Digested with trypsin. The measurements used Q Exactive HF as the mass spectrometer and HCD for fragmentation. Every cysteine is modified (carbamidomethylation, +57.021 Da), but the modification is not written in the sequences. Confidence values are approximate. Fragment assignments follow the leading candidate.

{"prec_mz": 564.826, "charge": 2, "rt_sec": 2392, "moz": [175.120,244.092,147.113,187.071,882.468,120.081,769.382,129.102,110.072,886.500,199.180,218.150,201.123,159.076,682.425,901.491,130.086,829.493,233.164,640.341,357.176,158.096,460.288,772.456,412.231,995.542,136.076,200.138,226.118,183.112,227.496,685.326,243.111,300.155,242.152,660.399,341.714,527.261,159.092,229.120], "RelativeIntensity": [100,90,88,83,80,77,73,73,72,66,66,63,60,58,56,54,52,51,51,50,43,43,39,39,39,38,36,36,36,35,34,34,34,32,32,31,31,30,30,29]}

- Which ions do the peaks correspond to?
  y1 147.113; y2 218.150; y6 682.425; y6(2+) 341.714; y7 829.493; b2 187.071; b3 300.155; b6 685.326; y1-H2O 129.102; y1-NH3 130.086; y2-H2O 200.138; y2-NH3 201.123; a2 159.076; immonium H 110.072; immonium F 120.081

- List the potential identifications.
  DALFHTILAK, probability 0.99

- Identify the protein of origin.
  Gasdermin C (GSDMC, Q2KJ26), residues 322 to 331.

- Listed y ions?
  y1, y2, y6 and y7.

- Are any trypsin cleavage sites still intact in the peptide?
  Missed cleavages: none.

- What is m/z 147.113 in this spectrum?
  m/z 147.113, ion y1, the last residue (K), charge 1+.